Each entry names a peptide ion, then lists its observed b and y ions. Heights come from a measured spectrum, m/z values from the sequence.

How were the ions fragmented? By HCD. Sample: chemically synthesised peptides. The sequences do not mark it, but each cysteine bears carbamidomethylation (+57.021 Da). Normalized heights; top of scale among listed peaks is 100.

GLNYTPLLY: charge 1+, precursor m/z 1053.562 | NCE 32
171.113 [12] "b2"
182.081 [4] "y1"
285.156 [41] "b3"
295.165 [56] "y2"
408.249 [6] "y3"
448.219 [15] "b4"
505.302 [100] "y4"
549.267 [31] "b5"
606.350 [11] "y5"
646.320 [4] "b6"
759.404 [7] "b7"
872.488 [5] "b8"

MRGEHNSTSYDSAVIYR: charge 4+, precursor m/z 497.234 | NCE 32
173.089 [4] "b3²⁺"
175.119 [24] "y1"
226.137 [3] "y3²⁺"
275.671 [6] "y4²⁺"
306.140 [2] "b5²⁺"
338.182 [42] "y2"
363.161 [10] "b6²⁺"
406.677 [10] "b7²⁺"
451.266 [100] "y3"
457.201 [8] "b8²⁺"
474.213 [6] "b4"
500.717 [25] "b9²⁺"
537.267 [2] "y9²⁺"
550.335 [64] "y4"
582.249 [7] "b10²⁺"
611.272 [9] "b5"
621.372 [18] "y5"
639.762 [60] "b11²⁺"
683.278 [30] "b12²⁺"
688.328 [7] "y12²⁺"
708.404 [11] "y6"
718.797 [9] "b13²⁺"
725.315 [7] "b6"
812.347 [2] "b7"
823.431 [3] "y7"
913.394 [2] "b8"
1000.427 [2] "b9"

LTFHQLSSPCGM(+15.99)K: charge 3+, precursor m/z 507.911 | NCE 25
147.113 [3] "y1"
215.139 [24] "b2"
294.148 [4] "y2"
304.630 [85] "y5²⁺"
314.166 [6] "b5²⁺"
348.146 [16] "y6²⁺"
351.170 [8] "y3"
362.207 [3] "b3"
370.708 [10] "b6²⁺"
391.662 [1] "y7²⁺"
414.224 [12] "b7²⁺"
457.740 [6] "b8²⁺"
499.266 [6] "b4"
511.200 [14] "y4"
580.763 [16] "y10²⁺"
608.253 [100] "y5"
627.325 [22] "b5"
654.297 [61] "y11²⁺"
695.285 [35] "y6"
704.821 [76] "y12²⁺"
740.409 [15] "b6"
782.317 [33] "y7"
827.441 [11] "b7"
895.401 [7] "y8"
914.473 [12] "b8"
1023.460 [10] "y9"

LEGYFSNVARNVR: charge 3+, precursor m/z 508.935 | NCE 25
175.119 [1] "y1"
243.134 [14] "b2"
274.187 [1] "y2"
300.155 [2] "b3"
308.188 [1] "y5²⁺"
357.722 [1] "y6²⁺"
388.230 [1] "y3"
414.744 [1] "y7²⁺"
458.260 [3] "y8²⁺"
463.219 [1] "b4"
531.794 [11] "y9²⁺"
613.325 [5] "y10²⁺"
641.836 [100] "y11²⁺"
706.357 [28] "y12²⁺"

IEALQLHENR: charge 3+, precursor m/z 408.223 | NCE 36
175.119 [28] "y1"
243.134 [15] "b2"
278.135 [36] "y4²⁺"
289.162 [62] "y2"
314.171 [8] "b3"
334.677 [7] "y5²⁺"
398.707 [3] "y6²⁺"
418.204 [47] "y3"
455.249 [4] "y7²⁺"
490.767 [2] "y8²⁺"
555.263 [100] "y4"
668.347 [79] "y5"
796.406 [45] "y6"
909.490 [12] "y7"
980.527 [2] "y8"